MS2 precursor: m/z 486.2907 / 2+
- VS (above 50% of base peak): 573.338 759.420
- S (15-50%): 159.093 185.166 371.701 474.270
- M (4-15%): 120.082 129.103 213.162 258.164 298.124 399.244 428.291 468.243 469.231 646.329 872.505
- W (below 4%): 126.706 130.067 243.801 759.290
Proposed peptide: VLWVGREL - high, 99%
Modifications: none | Elemental formula: C46H74N12O11 | Calculated monoisotopic mass: 970.5600 Da | Error: +7.0 ppm | Bond coverage: 4 of 7 | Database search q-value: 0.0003 | Neutral mass: 970.567 Da
Peak assignments:
759.420,y_6+
573.338,y_5+
185.166,a_2+
474.270,y_4+
159.093,Imm-W
371.701,y_6-NH3++
213.162,b_2+
872.505,y_7+
399.244,b_3+

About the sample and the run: The proteins had been digested by trypsin. The peptide ions were fragmented by HCD; the mass spectrometer was Orbitrap Exploris 480.